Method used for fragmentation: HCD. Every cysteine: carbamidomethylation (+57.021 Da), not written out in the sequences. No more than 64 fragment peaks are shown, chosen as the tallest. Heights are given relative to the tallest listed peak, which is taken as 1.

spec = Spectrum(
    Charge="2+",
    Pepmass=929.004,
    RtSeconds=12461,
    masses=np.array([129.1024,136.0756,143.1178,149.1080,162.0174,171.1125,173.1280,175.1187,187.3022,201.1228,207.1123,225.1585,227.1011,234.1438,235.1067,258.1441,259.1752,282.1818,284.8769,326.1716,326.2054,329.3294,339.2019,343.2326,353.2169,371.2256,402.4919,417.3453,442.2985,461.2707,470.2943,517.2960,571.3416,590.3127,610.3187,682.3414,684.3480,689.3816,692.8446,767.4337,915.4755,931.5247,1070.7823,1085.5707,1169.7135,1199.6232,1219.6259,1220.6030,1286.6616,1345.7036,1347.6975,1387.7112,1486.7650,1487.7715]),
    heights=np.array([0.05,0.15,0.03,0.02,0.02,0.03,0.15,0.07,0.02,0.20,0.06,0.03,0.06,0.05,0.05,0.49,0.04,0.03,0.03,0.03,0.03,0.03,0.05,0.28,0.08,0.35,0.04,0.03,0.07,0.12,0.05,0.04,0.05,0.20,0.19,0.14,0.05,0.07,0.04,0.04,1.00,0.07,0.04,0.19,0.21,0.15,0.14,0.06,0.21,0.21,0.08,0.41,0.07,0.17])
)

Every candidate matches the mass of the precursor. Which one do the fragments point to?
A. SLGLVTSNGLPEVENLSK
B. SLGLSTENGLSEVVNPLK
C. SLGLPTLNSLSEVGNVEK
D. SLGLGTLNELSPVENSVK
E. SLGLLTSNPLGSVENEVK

Candidate A. Ion types: b and y; matched: 15 for A, 4 for B, 4 for C, 5 for D and 4 for E.

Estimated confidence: almost certain
Matched peaks:
- y1-18, 129.1024
- internal LG-28, 143.1178
- internal LG, 171.1125
- a2, 173.1280
- b2, 201.1228
- internal PE, 227.1011
- y2, 234.1438
- b3, 258.1441
- internal PEV, 326.1716
- a4, 343.2326
- b4-18, 353.2169
- b4, 371.2256
- a5, 442.2985
- y4, 461.2707
- b5, 470.2943
- b6, 571.3416
- y5, 590.3127
- internal PEVENL, 682.3414
- y6, 689.3816
- y8, 915.4755
- y10, 1085.5707
- y11, 1199.6232
- y12, 1286.6616
- y13, 1387.7112
- y14, 1486.7650